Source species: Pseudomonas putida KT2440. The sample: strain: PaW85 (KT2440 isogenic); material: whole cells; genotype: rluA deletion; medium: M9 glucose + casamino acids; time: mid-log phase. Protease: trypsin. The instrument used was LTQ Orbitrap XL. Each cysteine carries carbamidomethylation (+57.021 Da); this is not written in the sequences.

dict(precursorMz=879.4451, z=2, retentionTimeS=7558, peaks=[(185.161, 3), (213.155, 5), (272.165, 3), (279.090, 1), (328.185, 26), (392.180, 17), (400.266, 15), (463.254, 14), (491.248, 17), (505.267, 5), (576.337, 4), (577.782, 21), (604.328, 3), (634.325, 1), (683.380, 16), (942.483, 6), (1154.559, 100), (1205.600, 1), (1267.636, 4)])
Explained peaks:
400.266,y3
683.380,y6
942.483,y8
1154.559,y10
577.782,y10^2
1267.636,y11
634.325,y11^2
328.185,b3
491.248,b4
604.328,b5
463.254,a4
576.337,a5
392.180,int(LDY)
505.267,int(LDYL)
Best hit: VLDYLPDQMPADKPR
Match probability: 0.90
Alternative assignments: none in contention
PTMs: none
Calculated monoisotopic mass: 1756.8818 Da
Precursor error: -3.5 ppm
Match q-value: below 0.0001
Protein: Queuine tRNA-ribosyltransferase (tgt, Q88PL7)
Residues: 225-239
Precursor neutral mass: 1756.876 Da
Order taken from the database: V1-D3, P6-D7, Q8-M9, P10-D12, K13-R15